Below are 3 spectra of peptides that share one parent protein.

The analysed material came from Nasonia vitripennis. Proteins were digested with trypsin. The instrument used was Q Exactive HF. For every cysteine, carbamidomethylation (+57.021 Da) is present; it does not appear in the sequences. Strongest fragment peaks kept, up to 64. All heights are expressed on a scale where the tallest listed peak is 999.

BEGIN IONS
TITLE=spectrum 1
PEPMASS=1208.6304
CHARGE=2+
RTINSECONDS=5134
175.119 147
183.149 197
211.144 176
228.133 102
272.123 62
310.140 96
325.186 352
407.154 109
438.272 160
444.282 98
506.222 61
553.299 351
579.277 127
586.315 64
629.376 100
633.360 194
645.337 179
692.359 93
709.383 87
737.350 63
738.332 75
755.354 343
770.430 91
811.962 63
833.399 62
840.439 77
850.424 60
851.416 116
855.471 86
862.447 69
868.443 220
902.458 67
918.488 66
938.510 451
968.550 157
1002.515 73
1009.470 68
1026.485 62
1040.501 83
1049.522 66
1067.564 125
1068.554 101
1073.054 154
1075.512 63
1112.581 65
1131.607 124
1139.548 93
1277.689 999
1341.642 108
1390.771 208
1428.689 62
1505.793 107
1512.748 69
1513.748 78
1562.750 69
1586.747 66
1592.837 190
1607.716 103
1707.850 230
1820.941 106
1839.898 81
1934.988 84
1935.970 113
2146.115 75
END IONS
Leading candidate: DGVPLNLDSDLPIEPAHPIIYQ - 90%
Fragment matches:
mz,ion
310.14,y2 +YQ
633.36,y5 +PII
770.43,y6 +H
938.51,y8 +PA
1067.56,y9 +E
1277.69,y11 +PI
1390.77,y12 +L
1505.79,y13 +D
1592.84,y14 +S
1707.85,y15 +D
1820.94,y16 +L
1934.99,y17 +N
1073.05,y19++ +PL
272.12,b3 +DGV
709.38,b7
1026.49,b10 +DSD
1139.55,b11 +L
1049.52,y9-H2O
902.46,y16-NH3++
579.28,b6-NH3
692.36,b7-NH3
183.15,internal PL-CO
211.14,internal PL
228.13,internal LN
325.19,internal PLN
438.27,internal PLNL
553.30,internal PLNLD
629.38,internal PAHPII
645.34,internal PIEPAH

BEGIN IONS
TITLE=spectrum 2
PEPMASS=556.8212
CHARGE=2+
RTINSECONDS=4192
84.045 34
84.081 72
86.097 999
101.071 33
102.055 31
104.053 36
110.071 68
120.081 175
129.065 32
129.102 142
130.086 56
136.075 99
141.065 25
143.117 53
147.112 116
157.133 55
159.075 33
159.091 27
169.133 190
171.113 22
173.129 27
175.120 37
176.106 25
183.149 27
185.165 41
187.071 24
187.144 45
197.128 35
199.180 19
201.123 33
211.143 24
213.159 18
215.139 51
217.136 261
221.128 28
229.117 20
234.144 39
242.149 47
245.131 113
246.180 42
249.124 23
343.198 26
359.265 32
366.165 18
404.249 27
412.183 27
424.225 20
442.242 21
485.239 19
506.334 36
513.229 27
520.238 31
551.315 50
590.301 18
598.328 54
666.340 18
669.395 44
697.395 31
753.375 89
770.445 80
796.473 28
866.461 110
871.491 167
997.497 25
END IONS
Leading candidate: AGITTYFIVK - 99%
Fragment matches:
mz,ion
147.11,y1 +K
246.18,y2 +V
359.27,y3 +I
506.33,y4 +F
669.40,y5 +Y
770.45,y6 +T
871.49,y7 +T
129.07,b2 +AG
242.15,b3 +I
343.20,b4 +T
129.10,y1-H2O
130.09,y1-NH3
101.07,a2
143.12,internal GI-CO
171.11,internal GI
185.17,internal IV-CO
187.14,internal IT-CO
197.13,internal IT-H2O
213.16,internal IV
215.14,internal IT
366.17,internal TTY
412.18,internal TYF
424.23,internal YFI
84.08,K-NH3 immonium
86.10,L/I immonium
120.08,F immonium
136.08,Y immonium

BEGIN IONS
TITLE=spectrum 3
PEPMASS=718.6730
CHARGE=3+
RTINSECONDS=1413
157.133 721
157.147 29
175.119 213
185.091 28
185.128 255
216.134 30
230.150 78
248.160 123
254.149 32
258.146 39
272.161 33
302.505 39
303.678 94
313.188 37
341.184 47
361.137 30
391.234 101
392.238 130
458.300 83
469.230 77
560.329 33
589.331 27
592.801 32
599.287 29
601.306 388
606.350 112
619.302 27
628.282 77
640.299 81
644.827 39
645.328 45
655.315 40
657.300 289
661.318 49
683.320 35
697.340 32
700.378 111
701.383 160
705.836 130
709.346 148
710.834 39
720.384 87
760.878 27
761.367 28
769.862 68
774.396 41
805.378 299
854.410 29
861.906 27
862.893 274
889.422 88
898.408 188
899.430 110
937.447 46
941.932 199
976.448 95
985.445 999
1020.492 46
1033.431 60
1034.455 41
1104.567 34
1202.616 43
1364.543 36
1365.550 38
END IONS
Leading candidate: AISSADAQTKEDSEDFRQR - 99%
Fragment matches:
mz,ion
175.12,y1 +R
606.35,y4 +FRQ
303.68,y4++
937.45,y7 +SED
469.23,y7++
655.32,y10++ +KED
705.84,y11++ +T
769.86,y12++ +Q
805.38,y13++ +A
862.89,y14++ +D
898.41,y15++ +A
941.93,y16++ +S
985.45,y17++ +S
657.30,y17+++
185.13,b2 +AI
272.16,b3 +S
1034.46,y8-H2O
889.42,y15-H2O++
976.45,y17-H2O++
254.15,b3-H2O
341.18,b4-H2O
157.13,a2
230.15,internal TK
258.15,internal KE
361.14,internal SSAD

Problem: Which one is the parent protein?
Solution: Adenylate cyclase type 3 (100122644, A0A7M7M7S5).

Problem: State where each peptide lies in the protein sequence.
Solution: AGITTYFIVK (438-447), AISSADAQTKEDSEDFRQR (472-490), DGVPLNLDSDLPIEPAHPIIYQ (973-994).

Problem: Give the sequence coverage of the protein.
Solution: Coverage by residue: 51 of 994 (5%).